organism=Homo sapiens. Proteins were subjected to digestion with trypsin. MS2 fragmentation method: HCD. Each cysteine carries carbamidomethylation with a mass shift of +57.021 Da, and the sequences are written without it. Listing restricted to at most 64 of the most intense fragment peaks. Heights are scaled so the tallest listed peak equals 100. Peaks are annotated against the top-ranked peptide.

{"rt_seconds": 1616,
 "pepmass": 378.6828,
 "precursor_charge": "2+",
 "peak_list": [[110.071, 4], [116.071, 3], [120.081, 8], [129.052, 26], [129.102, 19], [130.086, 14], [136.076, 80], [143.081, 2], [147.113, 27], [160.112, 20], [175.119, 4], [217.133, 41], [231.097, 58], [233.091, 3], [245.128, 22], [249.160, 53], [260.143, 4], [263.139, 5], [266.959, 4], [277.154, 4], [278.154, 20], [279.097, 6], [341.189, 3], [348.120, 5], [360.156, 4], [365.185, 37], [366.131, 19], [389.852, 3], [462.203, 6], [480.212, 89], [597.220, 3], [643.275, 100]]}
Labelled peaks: 129.102 [y1-H2O] | 130.086 [y1-NH3] | 136.076 [Imm-Y] | 147.113 [y1] | 249.160 [a2] | 260.143 [y2-H2O] | 277.154 [b2] | 278.154 [y2] | 279.097 [YD internal] | 348.120 [YDS-H2O internal] | 365.185 [y3] | 366.131 [YDS internal] | 462.203 [y4-H2O] | 480.212 [y4] | 643.275 [y5]
Suggested sequence: LYDSMK (prob. 99%)
Modifications: none | Molecular formula: C33H53N7O11S | Precursor error: -1.8 ppm | Share of listed intensity explained: 70% | Backbone bonds with an ion: 5 of 5 | Observed mass: 755.351 Da